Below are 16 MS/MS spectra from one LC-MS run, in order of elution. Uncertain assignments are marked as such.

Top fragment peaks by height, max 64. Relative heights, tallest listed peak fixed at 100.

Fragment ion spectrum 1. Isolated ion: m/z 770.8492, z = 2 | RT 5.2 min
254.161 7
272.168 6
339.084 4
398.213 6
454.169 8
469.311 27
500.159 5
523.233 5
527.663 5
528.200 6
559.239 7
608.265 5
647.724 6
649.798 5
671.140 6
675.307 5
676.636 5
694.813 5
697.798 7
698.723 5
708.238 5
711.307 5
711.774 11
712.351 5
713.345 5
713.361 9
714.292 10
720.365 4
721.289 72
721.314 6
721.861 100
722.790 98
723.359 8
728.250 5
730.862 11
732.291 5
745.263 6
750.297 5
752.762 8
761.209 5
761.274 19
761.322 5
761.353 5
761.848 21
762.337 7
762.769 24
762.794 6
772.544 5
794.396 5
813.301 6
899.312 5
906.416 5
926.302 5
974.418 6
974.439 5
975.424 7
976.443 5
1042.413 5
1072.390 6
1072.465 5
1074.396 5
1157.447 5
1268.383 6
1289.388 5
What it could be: {"RASEDTTSGS(+79.97)PPKK": "tentative", "RASEDTTS(+79.97)GSPPKK": "speculative", "RASEDT(+79.97)TSGSPPKK": "speculative"}
Too few site-determining ions to place the modification firmly.
Identified fragments (best match):
y4 469.31
b5 559.24
b10 1072.39
b13²⁺ 697.80
b10-H3PO4 974.42
p-H3PO4²⁺ 721.86
p-H2O²⁺ 761.85
p-NH3²⁺ 762.34
b10-H3PO4+i 975.42

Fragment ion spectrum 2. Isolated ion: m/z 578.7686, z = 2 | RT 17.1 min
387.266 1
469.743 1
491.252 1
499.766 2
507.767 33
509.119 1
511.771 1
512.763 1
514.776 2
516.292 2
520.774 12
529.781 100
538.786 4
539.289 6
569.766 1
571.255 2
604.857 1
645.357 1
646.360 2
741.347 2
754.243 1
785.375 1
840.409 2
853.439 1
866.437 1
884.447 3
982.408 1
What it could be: {"S(+79.97)TSREELVR": "tentative", "STS(+79.97)REELVR": "tentative", "ST(+79.97)SREELVR": "speculative"}
Too few site-determining ions to place the modification firmly.
Identified fragments (best match):
y3 387.27
y5 645.36
b8 982.41
b7-H3PO4 785.38
b8-H3PO4 884.45
p-H3PO4²⁺ 529.78
p-H2O²⁺ 569.77

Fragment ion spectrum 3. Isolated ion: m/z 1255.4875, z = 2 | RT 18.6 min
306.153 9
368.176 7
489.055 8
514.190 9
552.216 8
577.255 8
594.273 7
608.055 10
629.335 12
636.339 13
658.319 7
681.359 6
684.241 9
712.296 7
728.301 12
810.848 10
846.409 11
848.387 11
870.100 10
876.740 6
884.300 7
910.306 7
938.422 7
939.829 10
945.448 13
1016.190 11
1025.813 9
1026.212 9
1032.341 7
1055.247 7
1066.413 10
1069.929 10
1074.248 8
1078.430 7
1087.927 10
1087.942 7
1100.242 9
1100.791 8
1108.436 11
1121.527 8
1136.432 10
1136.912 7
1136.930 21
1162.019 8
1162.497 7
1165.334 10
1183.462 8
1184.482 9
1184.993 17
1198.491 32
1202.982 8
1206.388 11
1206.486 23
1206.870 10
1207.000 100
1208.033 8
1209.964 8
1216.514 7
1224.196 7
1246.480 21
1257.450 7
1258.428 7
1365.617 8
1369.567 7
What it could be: {"HT(+79.97)PNTSDNEGSDTEVC(+57.02)GPNSPSK": "speculative", "HTPNTS(+79.97)DNEGSDTEVC(+57.02)GPNSPSK": "speculative", "HTPNTSDNEGS(+79.97)DTEVC(+57.02)GPNSPSK": "speculative", "HTPNT(+79.97)SDNEGSDTEVC(+57.02)GPNSPSK": "speculative"}
Too few site-determining ions to place the modification firmly.
Identified fragments (best match):
y6 629.34
y9 945.45
y21-NH3²⁺ 1087.94
p-H3PO4²⁺ 1206.49
p-H2O²⁺ 1246.48

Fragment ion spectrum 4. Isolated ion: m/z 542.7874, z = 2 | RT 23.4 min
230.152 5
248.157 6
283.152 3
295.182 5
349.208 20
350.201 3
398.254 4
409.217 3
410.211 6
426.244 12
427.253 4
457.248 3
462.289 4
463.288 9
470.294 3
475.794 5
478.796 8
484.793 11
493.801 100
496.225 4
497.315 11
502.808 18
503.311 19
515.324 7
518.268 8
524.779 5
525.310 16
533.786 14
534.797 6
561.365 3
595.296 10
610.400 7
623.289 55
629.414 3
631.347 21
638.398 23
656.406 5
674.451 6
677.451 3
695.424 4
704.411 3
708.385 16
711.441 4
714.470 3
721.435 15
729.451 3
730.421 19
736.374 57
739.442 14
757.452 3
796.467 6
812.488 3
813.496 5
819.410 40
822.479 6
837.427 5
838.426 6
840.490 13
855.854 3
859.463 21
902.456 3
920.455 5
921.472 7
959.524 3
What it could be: {"RSS(+79.97)LVITTK": "fair", "RS(+79.97)SLVITTK": "speculative"}
Too few site-determining ions to place the modification firmly.
Identified fragments (best match):
y2 248.16
y3 349.21
y4 462.29
y5 561.37
y6 674.45
b5 623.29
b6 736.37
b7 837.43
y2-H2O 230.15
b4-H3PO4 426.24
b5-H3PO4 525.31
b6-H3PO4 638.40
b7-H3PO4 739.44
b7-H2O 819.41
b7-H2O²⁺ 410.21
b8-H3PO4 840.49
b8-H2O 920.46
a5 595.30
p-H3PO4²⁺ 493.80
p-H2O²⁺ 533.79

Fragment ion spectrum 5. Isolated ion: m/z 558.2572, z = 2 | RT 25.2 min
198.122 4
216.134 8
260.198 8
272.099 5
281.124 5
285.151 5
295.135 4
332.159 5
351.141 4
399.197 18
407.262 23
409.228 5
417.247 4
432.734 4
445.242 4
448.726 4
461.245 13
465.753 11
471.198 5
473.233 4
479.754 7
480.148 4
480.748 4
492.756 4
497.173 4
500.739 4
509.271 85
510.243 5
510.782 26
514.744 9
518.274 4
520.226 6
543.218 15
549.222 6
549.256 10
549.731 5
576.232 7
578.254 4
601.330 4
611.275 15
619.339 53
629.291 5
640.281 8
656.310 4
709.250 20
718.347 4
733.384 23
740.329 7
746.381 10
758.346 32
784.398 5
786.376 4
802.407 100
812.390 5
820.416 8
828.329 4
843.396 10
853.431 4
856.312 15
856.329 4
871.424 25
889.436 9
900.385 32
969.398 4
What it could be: {"SKS(+79.97)NPDFLK": "firm"}
Formula: C46H75N12O18P; Calculated monoisotopic mass: 1114.5060 Da; Intensity explained: 66%
Identified fragments:
y2 260.20
y3 407.26
y5 619.34
y6 733.38
y7 900.39
y8²⁺ 514.74
b2 216.13
b4 497.17
b6 709.25
b7 856.33
b8 969.40
y5-H2O 601.33
y7-H3PO4 802.41
y8-H3PO4²⁺ 465.75
b2-H2O 198.12
b3-H3PO4 285.15
b4-H3PO4 399.20
b4-NH3 480.15
b6-H3PO4 611.28
b7-H3PO4 758.35
b8-H3PO4 871.42
a7 828.33
p-H3PO4²⁺ 509.27
p-H2O²⁺ 549.26

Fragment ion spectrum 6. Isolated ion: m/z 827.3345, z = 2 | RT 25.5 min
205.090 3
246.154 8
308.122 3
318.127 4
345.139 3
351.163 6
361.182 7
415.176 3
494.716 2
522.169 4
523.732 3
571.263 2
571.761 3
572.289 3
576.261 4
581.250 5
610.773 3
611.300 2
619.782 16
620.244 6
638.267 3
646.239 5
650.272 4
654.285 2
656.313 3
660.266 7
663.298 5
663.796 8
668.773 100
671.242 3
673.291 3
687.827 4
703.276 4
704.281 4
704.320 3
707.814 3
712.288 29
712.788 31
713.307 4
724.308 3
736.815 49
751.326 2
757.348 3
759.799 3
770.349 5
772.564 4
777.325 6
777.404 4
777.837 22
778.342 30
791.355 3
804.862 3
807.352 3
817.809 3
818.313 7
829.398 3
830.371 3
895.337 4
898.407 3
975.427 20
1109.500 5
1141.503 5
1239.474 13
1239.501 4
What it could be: {"TESPPS(+79.97)PSSDVEDAR": "firm"}
Formula: C63H101N18O32P; Calculated monoisotopic mass: 1652.6567 Da; Intensity explained: 56%
Identified fragments:
y2 246.15
y3 361.18
y6 704.32
y7 791.36
y9 975.43
y11 1239.50
y11²⁺ 620.24
y12²⁺ 668.77
y13²⁺ 712.29
b3 318.13
b4 415.18
y11-H3PO4 1141.50
y11-H3PO4²⁺ 571.26
y12-H3PO4²⁺ 619.78
y12-NH3²⁺ 660.27
y13-H3PO4²⁺ 663.30
y13-H2O²⁺ 703.28
b6-H3PO4 581.25
p-H3PO4²⁺ 778.34
y11-H3PO4²⁺+i 571.76
y13²⁺+i 712.79

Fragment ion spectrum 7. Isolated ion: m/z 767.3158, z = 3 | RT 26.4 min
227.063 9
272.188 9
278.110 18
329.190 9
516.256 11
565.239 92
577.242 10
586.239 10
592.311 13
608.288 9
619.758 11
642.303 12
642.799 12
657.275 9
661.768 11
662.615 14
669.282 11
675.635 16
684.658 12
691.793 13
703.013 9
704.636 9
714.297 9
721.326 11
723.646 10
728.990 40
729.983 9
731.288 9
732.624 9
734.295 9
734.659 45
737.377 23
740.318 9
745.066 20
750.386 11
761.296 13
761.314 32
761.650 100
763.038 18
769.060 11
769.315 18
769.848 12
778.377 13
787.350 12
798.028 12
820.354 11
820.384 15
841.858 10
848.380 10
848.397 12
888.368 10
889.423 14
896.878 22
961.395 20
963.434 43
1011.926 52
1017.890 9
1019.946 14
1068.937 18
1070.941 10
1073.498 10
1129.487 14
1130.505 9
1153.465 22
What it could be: {"YNTEGRVS(+79.97)PSPS(+79.97)QESLSSSK": "fair", "YNTEGRVS(+79.97)PSPSQES(+79.97)LSSSK": "speculative"}
Too few site-determining ions to place the modification firmly.
Identified fragments (best match):
y7 737.38
y10 1129.49
y10²⁺ 565.24
y12²⁺ 657.28
y16²⁺ 896.88
y17²⁺ 961.40
y18²⁺ 1011.93
y19²⁺ 1068.94
b2 278.11
b6 721.33
b7 820.38
b10²⁺ 586.24
y8-NH3 848.40
y10-H3PO4²⁺ 516.26
y12-H3PO4²⁺ 608.29
y13-H3PO4²⁺ 691.79
y16-NH3²⁺ 888.37
y19-H3PO4²⁺ 1019.95
b8-H3PO4 889.42
b10-H3PO4 1073.50
b10-H2O 1153.47
b10-H2O²⁺ 577.24
b12-H3PO4²⁺ 669.28
p-H3PO4³⁺ 734.66
p-H2O³⁺ 761.31
p-NH3³⁺ 761.65

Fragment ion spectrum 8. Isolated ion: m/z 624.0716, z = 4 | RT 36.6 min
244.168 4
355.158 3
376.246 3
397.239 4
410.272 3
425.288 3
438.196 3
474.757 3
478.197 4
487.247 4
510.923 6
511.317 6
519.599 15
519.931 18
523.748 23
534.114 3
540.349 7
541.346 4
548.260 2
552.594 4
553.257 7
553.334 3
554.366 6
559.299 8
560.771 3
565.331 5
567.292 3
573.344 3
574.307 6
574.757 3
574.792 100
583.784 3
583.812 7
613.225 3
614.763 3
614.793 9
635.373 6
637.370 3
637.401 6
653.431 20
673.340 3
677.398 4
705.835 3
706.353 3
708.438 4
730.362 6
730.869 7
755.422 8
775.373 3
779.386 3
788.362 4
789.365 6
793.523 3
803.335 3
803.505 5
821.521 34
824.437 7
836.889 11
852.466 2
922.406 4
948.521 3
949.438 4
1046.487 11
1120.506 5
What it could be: {"KKPSVLPAPPEGATPTS(+79.97)PVGHFAK": "good"}
Formula: C111H178N29O34P; Calculated monoisotopic mass: 2492.2829 Da; Intensity explained: 28%
Identified fragments:
y5 559.30
y7 755.42
y8 922.41
y10 1120.51
y10²⁺ 560.77
y15²⁺ 788.36
y16²⁺ 836.89
b5 540.35
b6 653.43
b8 821.52
y8-H3PO4 824.44
b8-H2O 803.51
a8 793.52
internal PEGA 355.16
internal PPEGAT 553.26
internal PSVLPA 565.33

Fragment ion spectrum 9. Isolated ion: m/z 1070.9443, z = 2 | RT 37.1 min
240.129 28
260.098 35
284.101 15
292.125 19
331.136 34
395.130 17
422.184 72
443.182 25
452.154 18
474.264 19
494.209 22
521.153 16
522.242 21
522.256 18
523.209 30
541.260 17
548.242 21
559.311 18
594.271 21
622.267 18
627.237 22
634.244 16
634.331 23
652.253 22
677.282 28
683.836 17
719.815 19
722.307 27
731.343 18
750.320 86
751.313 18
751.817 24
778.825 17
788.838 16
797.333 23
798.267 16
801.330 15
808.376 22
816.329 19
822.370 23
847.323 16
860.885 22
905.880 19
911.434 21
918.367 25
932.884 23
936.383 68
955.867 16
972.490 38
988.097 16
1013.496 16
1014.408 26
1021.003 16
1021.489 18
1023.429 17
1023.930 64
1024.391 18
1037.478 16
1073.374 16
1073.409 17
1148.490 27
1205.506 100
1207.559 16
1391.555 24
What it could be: {"VC(+57.02)AYGAQGEGPYSS(+79.97)LVSC(+57.02)R": "tentative", "VC(+57.02)AYGAQGEGPY(+79.97)SSLVSC(+57.02)R": "speculative", "VC(+57.02)AYGAQGEGPYS(+79.97)SLVSC(+57.02)R": "speculative"}
Too few site-determining ions to place the modification firmly.
Identified fragments (best match):
y3 422.18
y5 634.33
y6 801.33
y9 1148.49
y10 1205.51
y12 1391.56
y16²⁺ 905.88
b4 494.21
b6 622.27
b7 750.32
b9 936.38
y13-H2O²⁺ 751.31
y13-NH3²⁺ 751.82
y17-NH3²⁺ 932.88
b9-H2O 918.37
a6 594.27

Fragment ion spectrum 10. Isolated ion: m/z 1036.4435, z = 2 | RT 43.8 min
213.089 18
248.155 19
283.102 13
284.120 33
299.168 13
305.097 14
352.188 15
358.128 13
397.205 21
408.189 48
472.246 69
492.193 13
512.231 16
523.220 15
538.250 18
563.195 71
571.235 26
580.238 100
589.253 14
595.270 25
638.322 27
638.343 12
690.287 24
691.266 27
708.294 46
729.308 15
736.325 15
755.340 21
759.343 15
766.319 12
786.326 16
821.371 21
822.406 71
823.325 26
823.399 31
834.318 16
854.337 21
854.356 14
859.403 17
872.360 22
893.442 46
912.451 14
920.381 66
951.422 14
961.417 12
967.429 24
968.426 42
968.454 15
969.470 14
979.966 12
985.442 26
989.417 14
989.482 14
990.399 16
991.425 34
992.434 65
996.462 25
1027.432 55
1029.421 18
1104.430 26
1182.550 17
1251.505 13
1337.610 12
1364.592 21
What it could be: {"YY(+79.97)RPTEVDFLQGDC(+57.02)TK": "good", "Y(+79.97)YRPTEVDFLQGDC(+57.02)TK": "speculative"}
Too few site-determining ions to place the modification firmly.
Formula: C88H131N22O32PS; Calculated monoisotopic mass: 2070.8758 Da; Intensity explained: 35%
Identified fragments (best match):
y3 408.19
y4 523.22
y5 580.24
y6 708.29
y7 821.37
y8 968.45
y10 1182.55
y13²⁺ 755.34
b3 563.20
b7 989.42
b8 1104.43
b9 1251.51
b10 1364.59
y6-H2O 690.29
y6-NH3 691.27
y8-NH3 951.42
a7 961.42
p-H2O²⁺ 1027.43
internal LQG 299.17

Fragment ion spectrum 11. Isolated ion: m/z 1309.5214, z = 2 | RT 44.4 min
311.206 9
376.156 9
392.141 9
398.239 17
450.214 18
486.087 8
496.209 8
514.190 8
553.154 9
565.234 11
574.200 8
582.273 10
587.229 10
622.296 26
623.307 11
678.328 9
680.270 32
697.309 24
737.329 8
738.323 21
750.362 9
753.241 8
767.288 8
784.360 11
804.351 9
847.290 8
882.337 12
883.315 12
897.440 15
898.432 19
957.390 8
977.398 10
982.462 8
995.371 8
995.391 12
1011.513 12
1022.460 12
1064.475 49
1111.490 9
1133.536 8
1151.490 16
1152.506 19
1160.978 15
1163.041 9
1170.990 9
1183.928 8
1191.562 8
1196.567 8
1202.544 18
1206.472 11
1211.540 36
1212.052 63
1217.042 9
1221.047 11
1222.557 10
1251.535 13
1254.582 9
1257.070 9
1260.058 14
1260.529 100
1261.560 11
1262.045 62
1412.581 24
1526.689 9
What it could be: {"S(+79.97)LSKS(+79.97)DSDLLTC(+57.02)SPTEDATMGSR": "tentative", "SLS(+79.97)KS(+79.97)DSDLLTC(+57.02)SPTEDATMGSR": "speculative", "S(+79.97)LSKSDS(+79.97)DLLTC(+57.02)SPTEDATMGSR": "speculative", "S(+79.97)LS(+79.97)KSDSDLLTC(+57.02)SPTEDATMGSR": "speculative"}
Too few site-determining ions to place the modification firmly.
Identified fragments (best match):
y4 450.21
y6 622.30
y7 737.33
y10 1064.48
y11 1151.49
y13 1412.58
b4 496.21
b10 1206.47
y21-NH3²⁺ 1160.98
y22-H2O²⁺ 1217.04
b4-H3PO4 398.24
b5-H3PO4 565.23
b6-H3PO4 680.27
b7-H3PO4 767.29
b8-H3PO4 882.34
b9-H3PO4 995.39
p-H3PO4²⁺ 1260.53

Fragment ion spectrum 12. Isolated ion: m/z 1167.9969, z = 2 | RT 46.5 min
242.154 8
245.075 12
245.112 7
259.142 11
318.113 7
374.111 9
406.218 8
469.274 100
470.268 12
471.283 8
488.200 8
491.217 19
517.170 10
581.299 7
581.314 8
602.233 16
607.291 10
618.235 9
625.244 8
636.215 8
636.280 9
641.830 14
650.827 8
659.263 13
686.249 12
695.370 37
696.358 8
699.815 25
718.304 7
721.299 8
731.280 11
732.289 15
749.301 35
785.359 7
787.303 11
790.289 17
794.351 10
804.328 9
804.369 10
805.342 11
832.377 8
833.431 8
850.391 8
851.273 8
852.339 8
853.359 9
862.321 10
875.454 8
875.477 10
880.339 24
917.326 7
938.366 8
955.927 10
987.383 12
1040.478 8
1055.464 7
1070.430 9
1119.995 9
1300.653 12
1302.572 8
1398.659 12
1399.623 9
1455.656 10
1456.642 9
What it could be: {"FDLDEEMGPPGSS(+79.97)PTPEPPQK": "tentative", "FDLDEEMGPPGSSPT(+79.97)PEPPQK": "speculative", "FDLDEEMGPPGS(+79.97)SPTPEPPQK": "speculative"}
Too few site-determining ions to place the modification firmly.
Identified fragments (best match):
y4 469.27
y6 695.37
y13²⁺ 699.82
y14 1455.66
b4 491.22
b6 749.30
b7 880.34
y5-NH3 581.30
y8-H2O 875.45
y13-H3PO4 1300.65
y13-H3PO4²⁺ 650.83
b6-H2O 731.28
b7-H2O 862.32
a6 721.30
a7 852.34
internal EMG 318.11

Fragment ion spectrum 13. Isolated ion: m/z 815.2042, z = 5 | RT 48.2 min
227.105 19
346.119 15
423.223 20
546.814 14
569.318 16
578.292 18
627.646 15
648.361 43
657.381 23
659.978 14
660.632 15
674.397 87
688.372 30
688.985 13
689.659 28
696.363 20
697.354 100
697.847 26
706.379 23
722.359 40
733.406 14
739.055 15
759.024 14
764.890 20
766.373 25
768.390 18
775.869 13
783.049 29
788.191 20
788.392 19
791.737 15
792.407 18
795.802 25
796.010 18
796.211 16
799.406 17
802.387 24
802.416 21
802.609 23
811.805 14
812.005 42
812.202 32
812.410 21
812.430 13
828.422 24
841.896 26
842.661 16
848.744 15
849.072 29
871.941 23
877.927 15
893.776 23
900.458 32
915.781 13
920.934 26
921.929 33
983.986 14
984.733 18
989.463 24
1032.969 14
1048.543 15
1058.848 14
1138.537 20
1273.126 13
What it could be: {"HPELTKPPPLM(+15.99)AAEPTAPLSHSASSDPADRLS(+79.97)PFLAAR": "good"}
Formula: C176H280N49O58PS; Calculated monoisotopic mass: 4070.9925 Da; Intensity explained: 49%
Identified fragments:
y6 674.40
y12²⁺ 697.35
y15²⁺ 841.90
y17²⁺ 920.93
y18²⁺ 989.46
y18³⁺ 659.98
y19²⁺ 1032.97
y19³⁺ 688.99
y21³⁺ 759.02
y24³⁺ 848.74
b5 578.29
b6 706.38
b14²⁺ 764.89
b26³⁺ 893.78
y6-NH3 657.38
y12-H3PO4²⁺ 648.36
y16-H3PO4²⁺ 828.42
y17-H3PO4²⁺ 871.94
y19-H3PO4²⁺ 983.99
b6-H2O 688.37
b10-H2O²⁺ 546.81
p-NH3⁵⁺ 811.81
p-NH3⁵⁺+i 812.01
p-NH3⁵⁺+2i 812.20
p-NH3⁵⁺+3i 812.41
y24³⁺+i 849.07

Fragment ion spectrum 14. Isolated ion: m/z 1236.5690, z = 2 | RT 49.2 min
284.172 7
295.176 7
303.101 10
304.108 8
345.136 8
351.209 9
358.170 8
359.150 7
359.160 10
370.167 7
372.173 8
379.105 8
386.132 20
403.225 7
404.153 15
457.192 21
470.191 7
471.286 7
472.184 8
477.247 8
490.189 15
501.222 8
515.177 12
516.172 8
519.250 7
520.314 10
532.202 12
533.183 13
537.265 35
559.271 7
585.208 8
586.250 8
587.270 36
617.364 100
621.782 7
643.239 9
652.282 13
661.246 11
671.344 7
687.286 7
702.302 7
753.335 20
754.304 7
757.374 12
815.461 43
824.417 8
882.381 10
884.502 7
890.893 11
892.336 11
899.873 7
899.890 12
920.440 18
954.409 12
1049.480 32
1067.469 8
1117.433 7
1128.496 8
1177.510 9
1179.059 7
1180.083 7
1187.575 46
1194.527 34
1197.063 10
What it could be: {"RSDLDLGYEPEGSAS(+79.97)PTPPYLK": "fair", "RSDLDLGYEPEGS(+79.97)ASPTPPYLK": "speculative"}
Too few site-determining ions to place the modification firmly.
Identified fragments (best match):
y4 520.31
y5 617.36
y7 815.46
b3 359.16
b5 587.27
b7 757.37
b8 920.44
b9 1049.48
y8-H3PO4 884.50
p-H3PO4²⁺ 1187.58
internal EGSA 345.14
internal PPY 358.17

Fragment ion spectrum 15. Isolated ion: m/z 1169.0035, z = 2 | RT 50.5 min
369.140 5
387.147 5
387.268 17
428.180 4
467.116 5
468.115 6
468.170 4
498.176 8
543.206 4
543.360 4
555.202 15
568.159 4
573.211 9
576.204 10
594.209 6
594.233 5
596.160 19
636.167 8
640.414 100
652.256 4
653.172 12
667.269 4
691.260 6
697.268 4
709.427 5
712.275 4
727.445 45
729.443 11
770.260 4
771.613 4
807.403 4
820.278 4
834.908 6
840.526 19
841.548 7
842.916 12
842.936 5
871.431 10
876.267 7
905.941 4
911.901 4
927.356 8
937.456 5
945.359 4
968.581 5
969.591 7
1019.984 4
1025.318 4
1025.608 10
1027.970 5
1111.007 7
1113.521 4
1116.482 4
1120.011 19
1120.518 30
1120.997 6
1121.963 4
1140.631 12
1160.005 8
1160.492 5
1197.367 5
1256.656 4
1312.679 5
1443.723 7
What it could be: {"SPS(+79.97)DEGPGSMGDDGQLSPGVLVR": "fair", "S(+79.97)PSDEGPGSMGDDGQLSPGVLVR": "speculative"}
Too few site-determining ions to place the modification firmly.
Identified fragments (best match):
y3 387.27
y5 543.36
y6 640.41
y7 727.45
y8 840.53
y9 968.58
y10 1025.61
y11 1140.63
y13 1312.68
y14 1443.72
y17²⁺ 842.92
y18²⁺ 871.43
b4 467.12
b5 596.16
b6 653.17
b10 1025.32
b12 1197.37
y7-H2O 709.43
y21-H3PO4²⁺ 1027.97
y22-H2O²⁺ 1116.48
b4-H3PO4 369.14
b5-H3PO4 498.18
b6-H3PO4 555.20
b7-H3PO4 652.26
b9-H2O 876.27
b10-H3PO4 927.36
a5 568.16
p-H3PO4²⁺ 1120.01
p-H2O²⁺ 1160.01
p-NH3²⁺ 1160.49
p-H3PO4²⁺+i 1120.52

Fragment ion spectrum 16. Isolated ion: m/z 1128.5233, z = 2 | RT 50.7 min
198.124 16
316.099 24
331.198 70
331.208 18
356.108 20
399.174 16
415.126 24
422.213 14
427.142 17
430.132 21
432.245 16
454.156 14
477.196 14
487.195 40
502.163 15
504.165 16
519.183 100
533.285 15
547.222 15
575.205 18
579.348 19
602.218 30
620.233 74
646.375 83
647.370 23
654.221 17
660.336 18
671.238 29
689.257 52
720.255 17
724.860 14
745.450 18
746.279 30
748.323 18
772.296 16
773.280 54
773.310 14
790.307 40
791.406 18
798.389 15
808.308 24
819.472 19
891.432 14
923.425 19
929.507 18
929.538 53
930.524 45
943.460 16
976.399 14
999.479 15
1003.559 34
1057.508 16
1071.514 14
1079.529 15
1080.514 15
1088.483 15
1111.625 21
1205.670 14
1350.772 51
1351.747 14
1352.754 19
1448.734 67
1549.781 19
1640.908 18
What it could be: {"DSMNATSTPAALS(+79.97)PSVLTTPSK": "firm"}
Formula: C91H155N24O38PS; Calculated monoisotopic mass: 2255.0392 Da; Intensity explained: 50%
Identified fragments:
y3 331.20
y4 432.25
y5 533.29
y6 646.38
y7 745.45
y9 929.54
y14 1448.73
y14²⁺ 724.86
y15 1549.78
b5 519.18
b6 620.23
b8 808.31
b10 976.40
y11-H3PO4 1111.63
y14-H3PO4 1350.77
b3-H2O 316.10
b4-H2O 430.13
b5-NH3 502.16
b6-H2O 602.22
b7-H2O 689.26
b8-H2O 790.31
p-H3PO4²⁺ 1079.53

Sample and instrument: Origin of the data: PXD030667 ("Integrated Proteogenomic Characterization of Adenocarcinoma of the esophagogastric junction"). Source species: Homo sapiens. Peptides were generated by digestion with trypsin. Acquired on autoflex.